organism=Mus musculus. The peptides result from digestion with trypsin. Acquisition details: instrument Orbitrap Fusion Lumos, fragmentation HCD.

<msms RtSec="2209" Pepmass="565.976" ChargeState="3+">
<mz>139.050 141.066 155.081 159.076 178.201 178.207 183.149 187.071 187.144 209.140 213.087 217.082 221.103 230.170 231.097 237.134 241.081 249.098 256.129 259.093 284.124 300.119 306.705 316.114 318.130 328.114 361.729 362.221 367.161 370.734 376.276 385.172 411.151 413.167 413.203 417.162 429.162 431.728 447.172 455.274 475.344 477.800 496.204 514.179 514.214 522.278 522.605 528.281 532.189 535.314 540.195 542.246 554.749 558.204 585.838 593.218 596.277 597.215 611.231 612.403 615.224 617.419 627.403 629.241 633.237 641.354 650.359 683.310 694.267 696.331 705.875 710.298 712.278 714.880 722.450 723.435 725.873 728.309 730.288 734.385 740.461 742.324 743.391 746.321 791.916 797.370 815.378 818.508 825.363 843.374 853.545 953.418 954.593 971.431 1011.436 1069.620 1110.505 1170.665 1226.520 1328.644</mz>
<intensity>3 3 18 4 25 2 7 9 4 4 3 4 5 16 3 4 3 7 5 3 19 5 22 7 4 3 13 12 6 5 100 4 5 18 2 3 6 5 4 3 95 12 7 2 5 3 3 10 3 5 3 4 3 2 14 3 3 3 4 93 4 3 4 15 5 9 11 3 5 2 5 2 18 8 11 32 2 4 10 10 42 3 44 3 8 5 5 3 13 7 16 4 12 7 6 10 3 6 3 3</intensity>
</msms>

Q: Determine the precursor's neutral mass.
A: In daltons, 1694.906, from (m/z − 1.00728) × 3.

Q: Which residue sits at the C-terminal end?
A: Lysine, written K.

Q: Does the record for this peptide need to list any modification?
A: Yes, modified as follows: a TMT 6/10/11-plex tag on K13.

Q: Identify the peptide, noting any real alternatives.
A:
1. IPGEETDTIQHVK[TMT6plex] (very high)

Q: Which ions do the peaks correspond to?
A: {"y1": 376.276, "y2": 475.344, "y3": 612.403, "y11(2+)": 743.391, "y4": 740.461, "y4-NH3": 723.435, "y3(2+)": 306.705, "internal PGE": 284.124, "internal PGEE": 413.167, "internal PG": 155.081, "intact tag": 230.170, "y5": 853.545, "internal PGEETD": 629.241, "y8(2+)": 585.838, "b8-H2O": 825.363, "y6(2+)": 477.800, "y4-NH3(2+)": 362.221, "y6": 954.593, "y9(2+)": 650.359, "y4-H2O": 722.450, "y11-H2O(2+)": 734.385, "y7": 1069.620, "y12(3+)": 528.281, "y9-H2O(2+)": 641.354, "internal GE": 187.071, "y10(2+)": 714.880, "y12(2+)": 791.916, "a2": 183.149, "b8": 843.374, "internal GEE": 316.114, "y8": 1170.665, "a8": 815.378, "internal TDT-H2O": 300.119, "y10-H2O(2+)": 705.875, "internal PGEET": 514.214, "y4(2+)": 370.734, "y7(2+)": 535.314, "internal TD": 217.082, "internal TDT": 318.130, "internal HV-CO": 209.140, "internal GE-CO": 159.076, "internal ETDT": 447.172, "internal HV": 237.134, "internal EE": 259.093, "b7": 742.324, "internal ET-H2O": 213.087, "internal GEET": 417.162, "internal EE-H2O": 241.081, "internal ET": 231.097}